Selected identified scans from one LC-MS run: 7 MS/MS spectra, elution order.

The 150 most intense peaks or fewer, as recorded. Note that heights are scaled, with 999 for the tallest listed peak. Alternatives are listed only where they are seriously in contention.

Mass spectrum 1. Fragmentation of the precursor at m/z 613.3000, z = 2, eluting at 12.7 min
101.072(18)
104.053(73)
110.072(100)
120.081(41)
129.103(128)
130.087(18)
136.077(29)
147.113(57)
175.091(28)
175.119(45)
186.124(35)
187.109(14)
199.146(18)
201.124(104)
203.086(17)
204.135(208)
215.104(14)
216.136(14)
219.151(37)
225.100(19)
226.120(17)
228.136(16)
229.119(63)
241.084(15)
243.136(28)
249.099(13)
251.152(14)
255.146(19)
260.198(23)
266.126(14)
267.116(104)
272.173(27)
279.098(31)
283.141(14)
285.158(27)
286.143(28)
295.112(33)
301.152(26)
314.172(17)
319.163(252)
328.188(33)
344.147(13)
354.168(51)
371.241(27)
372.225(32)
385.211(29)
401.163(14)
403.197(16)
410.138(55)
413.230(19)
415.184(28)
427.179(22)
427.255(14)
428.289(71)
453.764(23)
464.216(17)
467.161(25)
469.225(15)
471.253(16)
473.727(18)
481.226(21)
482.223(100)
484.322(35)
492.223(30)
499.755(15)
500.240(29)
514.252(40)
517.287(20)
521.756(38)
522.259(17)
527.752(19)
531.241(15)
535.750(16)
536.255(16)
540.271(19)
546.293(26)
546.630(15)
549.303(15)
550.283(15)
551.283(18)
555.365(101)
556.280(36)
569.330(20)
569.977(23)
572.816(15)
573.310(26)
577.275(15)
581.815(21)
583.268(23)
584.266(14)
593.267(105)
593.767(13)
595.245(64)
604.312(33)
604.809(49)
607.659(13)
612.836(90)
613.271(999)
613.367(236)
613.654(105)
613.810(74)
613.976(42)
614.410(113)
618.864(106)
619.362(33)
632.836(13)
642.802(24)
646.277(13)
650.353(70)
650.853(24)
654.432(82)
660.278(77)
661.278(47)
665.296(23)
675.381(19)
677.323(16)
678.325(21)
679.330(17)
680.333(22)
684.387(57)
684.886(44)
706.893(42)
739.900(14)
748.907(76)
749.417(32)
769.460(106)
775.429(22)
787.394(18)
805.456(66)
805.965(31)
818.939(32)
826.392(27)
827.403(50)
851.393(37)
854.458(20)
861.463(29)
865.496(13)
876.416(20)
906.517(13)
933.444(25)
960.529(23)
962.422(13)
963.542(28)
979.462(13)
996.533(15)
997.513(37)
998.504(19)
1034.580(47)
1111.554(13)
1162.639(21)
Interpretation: VFQSVEAGNM[+15.9949]K, probability 90%
Bond coverage: 5 of 10
Annotated peaks: 147.113 (y1), 536.255 (y5), 665.296 (y6), 851.393 (y8), 979.462 (y9), 129.103 (y1-H2O), 130.087 (y1-NH3), 787.394 (y8-CH4SO), 962.422 (y9-NH3), 481.226 (y9-H2O^2), 219.151 (a2), 101.072 (imm(Q)), 104.053 (imm(M)), 120.081 (imm(F))
Likely co-fragmented peptide: MASHLHQAGHDVALVPR (3+), giving 175.119 (y1), 203.086 (b2), 272.173 (y2), 371.241 (y3), 427.179 (b4), 484.322 (y4), 555.365 (y5), 654.432 (y6), 677.323 (b6), 769.460 (y7), 876.416 (b8), 906.517 (y8), 963.542 (y9), 1034.580 (y10), 1162.639 (y11)

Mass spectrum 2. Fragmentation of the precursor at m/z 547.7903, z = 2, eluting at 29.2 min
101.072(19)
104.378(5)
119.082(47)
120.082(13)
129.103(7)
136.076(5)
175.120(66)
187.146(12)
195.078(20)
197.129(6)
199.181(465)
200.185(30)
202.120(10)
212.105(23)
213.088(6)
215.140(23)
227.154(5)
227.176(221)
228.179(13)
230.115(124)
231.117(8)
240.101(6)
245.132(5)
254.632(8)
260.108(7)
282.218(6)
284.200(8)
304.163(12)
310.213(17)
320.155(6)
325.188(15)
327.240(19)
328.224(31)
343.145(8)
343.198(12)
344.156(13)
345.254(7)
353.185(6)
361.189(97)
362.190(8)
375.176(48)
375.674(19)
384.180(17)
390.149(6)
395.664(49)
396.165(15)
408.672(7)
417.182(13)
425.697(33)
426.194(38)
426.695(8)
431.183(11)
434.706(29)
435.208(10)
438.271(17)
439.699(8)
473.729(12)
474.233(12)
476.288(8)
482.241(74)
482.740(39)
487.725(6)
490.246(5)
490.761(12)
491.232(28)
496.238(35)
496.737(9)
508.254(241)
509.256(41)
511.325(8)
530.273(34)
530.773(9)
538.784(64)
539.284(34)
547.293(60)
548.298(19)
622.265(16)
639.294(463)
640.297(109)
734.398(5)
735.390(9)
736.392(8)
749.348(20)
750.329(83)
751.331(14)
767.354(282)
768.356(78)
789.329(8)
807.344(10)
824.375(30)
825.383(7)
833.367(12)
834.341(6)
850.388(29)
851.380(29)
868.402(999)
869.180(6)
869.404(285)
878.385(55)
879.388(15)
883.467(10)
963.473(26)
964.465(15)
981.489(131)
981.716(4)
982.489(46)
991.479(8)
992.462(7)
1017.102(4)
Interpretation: LLTQMFGER, probability 99%
Bond coverage: 8 of 8
Annotated peaks: 175.120 (y1), 304.163 (y2), 508.254 (y4), 254.632 (y4^2), 639.294 (y5), 320.155 (y5^2), 767.354 (y6), 384.180 (y6^2), 868.402 (y7), 434.706 (y7^2), 981.489 (y8), 227.176 (b2), 328.224 (b3), 734.398 (b6), 344.156 (y3-NH3), 490.246 (y4-H2O), 491.232 (y4-NH3), 622.265 (y5-NH3), 749.348 (y6-H2O), 750.329 (y6-NH3), 375.176 (y6-H2O^2), 850.388 (y7-H2O), 851.380 (y7-NH3), 425.697 (y7-H2O^2), 426.194 (y7-NH3^2), 963.473 (y8-H2O), 482.241 (y8-H2O^2), 310.213 (b3-H2O), 438.271 (b4-H2O), 199.181 (a2), 538.784 (precursor-H2O^2), 187.146 (internal LT-CO), 197.129 (internal LT-H2O), 202.120 (internal TQ-CO), 212.105 (internal TQ-H2O), 215.140 (internal LT), 230.115 (internal TQ), 260.108 (internal QM), 325.188 (internal LTQ-H2O), 343.198 (internal LTQ), 101.072 (imm(Q)), 120.082 (imm(F)), 200.185 (a2 isotope), 228.179 (b2 isotope), 231.117 (internal TQ isotope), 426.695 (y7-NH3^2 isotope), 435.208 (y7^2 isotope), 482.740 (y8-H2O^2 isotope), 509.256 (y4 isotope), 539.284 (precursor-H2O^2 isotope), 640.297 (y5 isotope), 751.331 (y6-NH3 isotope), 768.356 (y6 isotope), 869.404 (y7 isotope), 982.489 (y8 isotope)

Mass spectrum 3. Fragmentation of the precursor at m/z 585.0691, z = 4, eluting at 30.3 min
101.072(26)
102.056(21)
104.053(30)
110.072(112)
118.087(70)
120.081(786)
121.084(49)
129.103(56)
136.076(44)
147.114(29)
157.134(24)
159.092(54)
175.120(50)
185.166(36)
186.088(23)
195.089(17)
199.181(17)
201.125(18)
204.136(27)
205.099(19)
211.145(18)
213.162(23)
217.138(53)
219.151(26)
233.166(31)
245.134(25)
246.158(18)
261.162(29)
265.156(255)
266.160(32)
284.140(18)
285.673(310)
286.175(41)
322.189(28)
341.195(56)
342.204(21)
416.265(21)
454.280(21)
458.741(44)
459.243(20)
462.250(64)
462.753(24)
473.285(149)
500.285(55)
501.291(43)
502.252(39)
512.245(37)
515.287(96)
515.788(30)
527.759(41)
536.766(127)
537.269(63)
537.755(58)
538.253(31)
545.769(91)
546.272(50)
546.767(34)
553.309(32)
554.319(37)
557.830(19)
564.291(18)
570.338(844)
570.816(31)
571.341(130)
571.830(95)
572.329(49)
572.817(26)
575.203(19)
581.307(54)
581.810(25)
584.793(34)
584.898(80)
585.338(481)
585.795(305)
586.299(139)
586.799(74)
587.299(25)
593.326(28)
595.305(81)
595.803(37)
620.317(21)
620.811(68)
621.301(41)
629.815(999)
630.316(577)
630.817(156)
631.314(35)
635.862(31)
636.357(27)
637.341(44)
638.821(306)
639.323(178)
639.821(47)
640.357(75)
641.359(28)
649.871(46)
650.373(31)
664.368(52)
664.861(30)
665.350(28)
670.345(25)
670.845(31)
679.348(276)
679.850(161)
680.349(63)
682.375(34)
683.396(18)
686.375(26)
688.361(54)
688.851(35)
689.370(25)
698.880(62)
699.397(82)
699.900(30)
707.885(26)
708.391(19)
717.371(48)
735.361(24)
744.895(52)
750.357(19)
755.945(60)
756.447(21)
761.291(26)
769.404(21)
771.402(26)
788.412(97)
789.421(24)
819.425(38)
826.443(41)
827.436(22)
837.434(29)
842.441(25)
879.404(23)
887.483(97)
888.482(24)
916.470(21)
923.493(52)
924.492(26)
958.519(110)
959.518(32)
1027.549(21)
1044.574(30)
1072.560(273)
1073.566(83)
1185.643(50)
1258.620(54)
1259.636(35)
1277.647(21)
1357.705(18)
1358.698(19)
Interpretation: HGVIFQHPLIQGSPWWIHGK, probability 99%
Bond coverage: 16 of 19
Annotated peaks: 147.114 (y1), 204.136 (y2), 341.195 (y3), 454.280 (y4), 640.357 (y5), 826.443 (y6), 923.493 (y7), 462.250 (y7^2), 195.089 (b2), 554.319 (b5), 682.375 (b6), 819.425 (b7), 916.470 (b8), 458.741 (b8^2), 515.287 (b9^2), 571.830 (b10^2), 635.862 (b11^2), 664.368 (b12^2), 707.885 (b13^2), 129.103 (y1-H2O), 665.350 (b6-NH3), 698.880 (b13-H2O^2), 888.482 (a8), 101.072 (imm(Q)), 110.072 (imm(H)), 120.081 (imm(F)), 159.092 (imm(W)), 121.084 (imm(F) isotope), 459.243 (b8^2 isotope), 462.753 (y7^2 isotope), 515.788 (b9^2 isotope), 572.329 (b10^2 isotope), 641.359 (y5 isotope), 708.391 (b13^2 isotope), 924.492 (y7 isotope)
Likely co-fragmented peptide: FGVIHYAVANIPGAVAR (3+), giving 175.120 (y1), 205.099 (b2), 246.158 (y2), 416.265 (y4), 473.285 (y5), 570.338 (y6), 717.371 (b6), 788.412 (b7), 887.483 (b8), 958.519 (b9), 1072.560 (b10), 1185.643 (b11)

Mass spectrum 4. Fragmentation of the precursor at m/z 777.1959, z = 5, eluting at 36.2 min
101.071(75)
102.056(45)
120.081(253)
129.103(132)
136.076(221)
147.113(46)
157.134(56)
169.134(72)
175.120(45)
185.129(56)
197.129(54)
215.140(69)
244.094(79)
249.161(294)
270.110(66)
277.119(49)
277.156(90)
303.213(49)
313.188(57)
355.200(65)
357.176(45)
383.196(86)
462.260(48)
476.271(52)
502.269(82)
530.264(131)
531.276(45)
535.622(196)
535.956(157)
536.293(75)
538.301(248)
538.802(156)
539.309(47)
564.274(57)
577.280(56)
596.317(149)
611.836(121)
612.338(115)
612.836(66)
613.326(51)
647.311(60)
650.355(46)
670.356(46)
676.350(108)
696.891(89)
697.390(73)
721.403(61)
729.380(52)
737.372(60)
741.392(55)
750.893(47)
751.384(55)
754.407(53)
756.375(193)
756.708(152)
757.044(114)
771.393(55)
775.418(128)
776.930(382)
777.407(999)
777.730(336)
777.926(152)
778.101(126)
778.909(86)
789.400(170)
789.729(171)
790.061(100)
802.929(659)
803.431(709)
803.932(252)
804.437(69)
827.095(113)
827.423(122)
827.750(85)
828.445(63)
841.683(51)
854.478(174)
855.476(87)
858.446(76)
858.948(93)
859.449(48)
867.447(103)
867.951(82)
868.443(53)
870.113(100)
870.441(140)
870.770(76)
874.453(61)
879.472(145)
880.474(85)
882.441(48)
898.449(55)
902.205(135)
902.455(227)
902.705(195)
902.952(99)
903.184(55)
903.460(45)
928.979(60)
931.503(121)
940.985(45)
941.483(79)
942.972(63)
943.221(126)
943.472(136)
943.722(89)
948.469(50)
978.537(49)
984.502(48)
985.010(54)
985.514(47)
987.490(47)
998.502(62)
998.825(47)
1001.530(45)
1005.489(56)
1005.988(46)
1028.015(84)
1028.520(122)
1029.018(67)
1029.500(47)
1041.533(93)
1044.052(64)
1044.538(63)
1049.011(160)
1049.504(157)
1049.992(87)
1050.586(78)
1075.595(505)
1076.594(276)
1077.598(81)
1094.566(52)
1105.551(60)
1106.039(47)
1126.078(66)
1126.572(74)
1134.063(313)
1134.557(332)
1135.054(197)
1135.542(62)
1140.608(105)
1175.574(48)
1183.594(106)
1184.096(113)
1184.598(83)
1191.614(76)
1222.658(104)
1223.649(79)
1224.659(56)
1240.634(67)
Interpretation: IYNELQKDGNVELVGLSDMNKDRLNEVSEEFGVK, probability 90%
Bond coverage: 13 of 33
Annotated peaks: 147.113 (y1), 882.441 (y15^2), 1005.489 (y17^2), 1049.011 (y18^2), 1105.551 (y19^2), 737.372 (y19^3), 1134.063 (y20^2), 756.375 (y20^3), 1183.594 (y21^2), 789.400 (y21^3), 827.095 (y22^3), 870.113 (y23^3), 998.502 (y27^3), 277.156 (b2), 531.276 (b9^2), 1175.574 (b10), 129.103 (y1-H2O), 987.490 (b8-NH3), 249.161 (a2), 101.071 (imm(Q)), 102.056 (imm(E)), 120.081 (imm(F)), 136.076 (imm(Y)), 756.708 (y20^3 isotope), 757.044 (y20^3 2nd isotope), 789.729 (y21^3 isotope), 790.061 (y21^3 2nd isotope), 827.423 (y22^3 isotope), 870.441 (y23^3 isotope), 870.770 (y23^3 2nd isotope), 1005.988 (y17^2 isotope), 1049.504 (y18^2 isotope), 1134.557 (y20^2 isotope), 1135.054 (y20^2 2nd isotope), 1184.096 (y21^2 isotope), 1184.598 (y21^2 2nd isotope)

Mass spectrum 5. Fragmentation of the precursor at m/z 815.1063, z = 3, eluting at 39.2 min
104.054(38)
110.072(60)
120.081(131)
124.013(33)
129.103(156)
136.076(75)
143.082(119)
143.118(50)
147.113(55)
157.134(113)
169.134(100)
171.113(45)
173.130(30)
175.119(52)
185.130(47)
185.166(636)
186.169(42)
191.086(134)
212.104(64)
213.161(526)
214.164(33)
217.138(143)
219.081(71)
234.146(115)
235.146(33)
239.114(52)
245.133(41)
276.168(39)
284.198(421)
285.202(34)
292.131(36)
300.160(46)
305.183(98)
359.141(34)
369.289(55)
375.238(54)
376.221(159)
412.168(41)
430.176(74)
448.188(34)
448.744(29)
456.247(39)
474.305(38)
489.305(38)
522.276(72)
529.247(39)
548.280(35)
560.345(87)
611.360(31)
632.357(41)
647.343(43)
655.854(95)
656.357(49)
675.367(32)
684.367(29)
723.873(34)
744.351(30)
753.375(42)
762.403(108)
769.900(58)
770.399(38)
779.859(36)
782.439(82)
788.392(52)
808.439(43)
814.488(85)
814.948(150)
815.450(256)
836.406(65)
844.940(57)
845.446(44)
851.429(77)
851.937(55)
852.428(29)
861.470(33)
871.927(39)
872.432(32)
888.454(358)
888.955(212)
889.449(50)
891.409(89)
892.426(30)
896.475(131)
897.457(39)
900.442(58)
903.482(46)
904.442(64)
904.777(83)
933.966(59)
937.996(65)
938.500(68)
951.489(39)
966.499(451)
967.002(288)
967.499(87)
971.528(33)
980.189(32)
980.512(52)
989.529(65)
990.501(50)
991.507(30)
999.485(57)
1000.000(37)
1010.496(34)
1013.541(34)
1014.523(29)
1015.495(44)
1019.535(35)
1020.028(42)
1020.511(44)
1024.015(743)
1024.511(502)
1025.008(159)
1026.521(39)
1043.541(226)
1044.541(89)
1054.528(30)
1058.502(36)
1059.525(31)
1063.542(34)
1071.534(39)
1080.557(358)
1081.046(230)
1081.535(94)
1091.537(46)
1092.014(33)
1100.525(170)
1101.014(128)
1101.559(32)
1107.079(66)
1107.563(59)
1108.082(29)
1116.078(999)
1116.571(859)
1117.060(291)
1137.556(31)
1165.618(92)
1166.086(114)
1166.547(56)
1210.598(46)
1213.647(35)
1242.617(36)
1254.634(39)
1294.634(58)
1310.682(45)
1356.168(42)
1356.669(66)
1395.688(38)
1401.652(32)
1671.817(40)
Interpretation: IVAIDGVSIERWDQVSDAIAASK, probability 99%
Bond coverage: 20 of 22
Annotated peaks: 147.113 (y1), 234.146 (y2), 305.183 (y3), 376.221 (y4), 489.305 (y5), 560.345 (y6), 675.367 (y7), 762.403 (y8), 861.470 (y9), 989.529 (y10), 723.873 (y13^2), 788.392 (y14^2), 844.940 (y15^2), 888.454 (y16^2), 937.996 (y17^2), 966.499 (y18^2), 1024.015 (y19^2), 1080.557 (y20^2), 1116.078 (y21^2), 1165.618 (y22^2), 213.161 (b2), 284.198 (b3), 129.103 (y1-H2O), 971.528 (y10-H2O), 1015.495 (y19-NH3^2), 1107.079 (y21-H2O^2), 1107.563 (y21-NH3^2), 933.966 (b17-NH3^2), 185.166 (a2), 143.082 (internal AA), 143.118 (internal VA-CO), 157.134 (internal AI-CO), 171.113 (internal VA), 185.130 (internal AI), 430.176 (internal WDQ), 529.247 (internal WDQV), 186.169 (a2 isotope), 214.164 (b2 isotope), 285.202 (b3 isotope), 845.446 (y15^2 isotope), 888.955 (y16^2 isotope), 889.449 (y16^2 2nd isotope), 938.500 (y17^2 isotope), 967.002 (y18^2 isotope), 967.499 (y18^2 2nd isotope), 1024.511 (y19^2 isotope), 1025.008 (y19^2 2nd isotope), 1116.571 (y21^2 isotope)
Likely co-fragmented peptide: SMGTAVGFSFFSHSIYGGGGPGIFNGNHVVTR (4+), giving 175.119 (y1), 219.081 (b2), 276.168 (y2), 375.238 (y3), 448.188 (b5), 474.305 (y4), 896.475 (y8), 1043.541 (y9), 1213.647 (y11)

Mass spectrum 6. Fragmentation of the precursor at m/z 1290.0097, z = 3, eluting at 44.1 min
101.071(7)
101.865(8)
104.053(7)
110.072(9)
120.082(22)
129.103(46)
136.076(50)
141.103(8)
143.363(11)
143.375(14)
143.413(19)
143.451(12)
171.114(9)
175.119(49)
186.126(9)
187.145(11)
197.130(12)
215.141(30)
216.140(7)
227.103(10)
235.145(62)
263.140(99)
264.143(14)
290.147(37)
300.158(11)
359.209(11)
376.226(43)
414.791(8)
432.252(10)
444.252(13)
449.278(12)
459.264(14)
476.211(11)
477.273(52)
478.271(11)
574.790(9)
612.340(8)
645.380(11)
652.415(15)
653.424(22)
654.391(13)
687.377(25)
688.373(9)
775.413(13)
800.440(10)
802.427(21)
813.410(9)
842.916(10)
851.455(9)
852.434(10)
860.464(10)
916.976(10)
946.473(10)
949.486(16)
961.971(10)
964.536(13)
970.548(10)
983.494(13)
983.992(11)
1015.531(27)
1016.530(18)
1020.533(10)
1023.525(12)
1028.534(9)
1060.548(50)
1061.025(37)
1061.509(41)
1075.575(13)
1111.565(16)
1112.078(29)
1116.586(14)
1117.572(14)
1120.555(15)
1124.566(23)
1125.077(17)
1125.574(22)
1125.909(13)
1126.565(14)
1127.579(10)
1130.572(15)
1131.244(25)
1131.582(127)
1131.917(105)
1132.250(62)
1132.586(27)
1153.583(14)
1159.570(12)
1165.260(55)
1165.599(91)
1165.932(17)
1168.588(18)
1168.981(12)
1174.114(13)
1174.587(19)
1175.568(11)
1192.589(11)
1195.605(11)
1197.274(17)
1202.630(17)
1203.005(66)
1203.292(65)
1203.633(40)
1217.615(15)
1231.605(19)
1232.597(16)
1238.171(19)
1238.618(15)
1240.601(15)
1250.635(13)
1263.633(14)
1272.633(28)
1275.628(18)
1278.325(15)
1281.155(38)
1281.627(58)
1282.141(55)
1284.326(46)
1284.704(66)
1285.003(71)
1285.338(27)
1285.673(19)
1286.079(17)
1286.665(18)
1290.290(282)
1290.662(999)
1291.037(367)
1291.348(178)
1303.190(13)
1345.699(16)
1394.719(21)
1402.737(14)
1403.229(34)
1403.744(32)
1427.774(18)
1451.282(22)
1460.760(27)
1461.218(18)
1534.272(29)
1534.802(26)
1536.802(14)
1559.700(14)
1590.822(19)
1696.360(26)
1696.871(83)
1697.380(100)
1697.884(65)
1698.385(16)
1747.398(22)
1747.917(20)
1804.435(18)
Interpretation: YVLTPDIFDSLEKVKPGHGGEIQLTDALQNLADDR, probability 90%
Bond coverage: 17 of 34
Annotated peaks: 175.119 (y1), 290.147 (y2), 476.211 (y4), 1015.531 (y9), 1231.605 (y11), 983.494 (y18^2), 1060.548 (y20^2), 1124.566 (y21^2), 1174.114 (y22^2), 1238.171 (y23^2), 1402.737 (y26^2), 1696.360 (y31^2), 1202.630 (y33^3), 263.140 (b2), 376.226 (b3), 477.273 (b4), 802.427 (b7), 949.486 (b8), 1020.533 (b18^2), 1696.871 (b31^2), 459.264 (b4-H2O), 235.145 (a2), 449.278 (a4), 1284.326 (precursor-NH3^3), 300.158 (internal GEI), 101.071 (imm(Q)), 110.072 (imm(H)), 120.082 (imm(F)), 136.076 (imm(Y)), 264.143 (b2 isotope), 983.992 (y18^2 isotope), 1016.530 (y9 isotope), 1403.229 (y26^2 isotope), 1697.380 (b31^2 isotope), 1697.884 (b31^2 2nd isotope), 1698.385 (b31^2 3rd isotope)

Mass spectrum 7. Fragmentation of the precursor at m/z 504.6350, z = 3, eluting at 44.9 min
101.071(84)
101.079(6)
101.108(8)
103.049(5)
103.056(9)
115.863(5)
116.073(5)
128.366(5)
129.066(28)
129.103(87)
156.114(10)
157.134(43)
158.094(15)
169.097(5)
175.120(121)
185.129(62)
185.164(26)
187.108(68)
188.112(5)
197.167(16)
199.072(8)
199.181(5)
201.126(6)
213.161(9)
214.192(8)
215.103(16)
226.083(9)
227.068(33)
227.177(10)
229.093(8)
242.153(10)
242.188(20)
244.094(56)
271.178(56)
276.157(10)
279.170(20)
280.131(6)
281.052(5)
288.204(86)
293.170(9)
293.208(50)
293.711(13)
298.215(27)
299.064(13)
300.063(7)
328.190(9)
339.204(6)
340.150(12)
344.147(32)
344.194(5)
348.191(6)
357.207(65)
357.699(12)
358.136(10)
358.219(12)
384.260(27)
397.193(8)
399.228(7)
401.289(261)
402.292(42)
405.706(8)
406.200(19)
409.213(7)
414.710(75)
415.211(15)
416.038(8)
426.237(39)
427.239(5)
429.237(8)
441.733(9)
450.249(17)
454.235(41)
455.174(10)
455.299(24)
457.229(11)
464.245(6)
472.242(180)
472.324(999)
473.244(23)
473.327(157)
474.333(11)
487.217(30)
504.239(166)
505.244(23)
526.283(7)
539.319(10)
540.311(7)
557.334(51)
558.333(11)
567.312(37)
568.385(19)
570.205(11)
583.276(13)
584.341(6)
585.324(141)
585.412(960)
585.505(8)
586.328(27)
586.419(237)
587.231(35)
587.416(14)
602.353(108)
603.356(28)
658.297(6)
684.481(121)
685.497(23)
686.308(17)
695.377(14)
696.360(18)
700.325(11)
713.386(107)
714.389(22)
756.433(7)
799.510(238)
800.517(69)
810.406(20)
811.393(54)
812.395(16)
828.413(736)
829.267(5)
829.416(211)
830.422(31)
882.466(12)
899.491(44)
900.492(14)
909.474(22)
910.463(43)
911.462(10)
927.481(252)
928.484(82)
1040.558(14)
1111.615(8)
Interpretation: KIDDLQDVIALLR, probability 99%
Bond coverage: 10 of 12
Annotated peaks: 175.120 (y1), 288.204 (y2), 401.289 (y3), 472.324 (y4), 585.412 (y5), 293.208 (y5^2), 684.481 (y6), 799.510 (y7), 242.188 (b2), 472.242 (b4), 585.324 (b5), 293.170 (b5^2), 713.386 (b6), 828.413 (b7), 414.710 (b7^2), 927.481 (b8), 464.245 (b8^2), 1040.558 (b9), 1111.615 (b10), 158.094 (y1-NH3), 271.178 (y2-NH3), 384.260 (y3-NH3), 455.299 (y4-NH3), 568.385 (y5-NH3), 339.204 (b3-H2O), 454.235 (b4-H2O), 567.312 (b5-H2O), 695.377 (b6-H2O), 696.360 (b6-NH3), 348.191 (b6-H2O^2), 810.406 (b7-H2O), 811.393 (b7-NH3), 405.706 (b7-H2O^2), 406.200 (b7-NH3^2), 909.474 (b8-H2O), 910.463 (b8-NH3), 101.108 (a1), 214.192 (a2), 557.334 (a5), 899.491 (a8), 157.134 (internal IA-CO), 185.129 (internal IA), 185.164 (internal VI-CO), 187.108 (internal DV-CO), 199.181 (internal LL-CO), 213.161 (internal VI), 215.103 (internal DV), 227.177 (internal LL), 244.094 (internal QD), 298.215 (internal IAL), 328.190 (internal DVI), 344.147 (internal IDD), 399.228 (internal DVIA), 457.229 (internal IDDL), 101.071 (imm(Q)), 188.112 (internal DV-CO isotope), 293.711 (y5^2 isotope), 402.292 (y3 isotope), 415.211 (b7^2 isotope), 473.244 (b4 isotope), 473.327 (y4 isotope), 474.333 (y4 2nd isotope), 558.333 (a5 isotope), 586.328 (b5 isotope), 586.419 (y5 isotope), 714.389 (b6 isotope), 800.517 (y7 isotope), 812.395 (b7-NH3 isotope), 829.416 (b7 isotope), 830.422 (b7 2nd isotope), 900.492 (a8 isotope), 911.462 (b8-NH3 isotope), 928.484 (b8 isotope)

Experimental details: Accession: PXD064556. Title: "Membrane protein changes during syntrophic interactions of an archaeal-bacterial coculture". Species listed for the study: Nitratidesulfovibrio vulgaris str. Hildenborough and Methanococcus maripaludis S2. Recorded for this sample: material: whole cells; medium: CCMA medium, anaerobic, 37 °C; time: stationary phase. Proteolysis was carried out with trypsin. Fragmentation was carried out by HCD, with Orbitrap Exploris 480 as the instrument.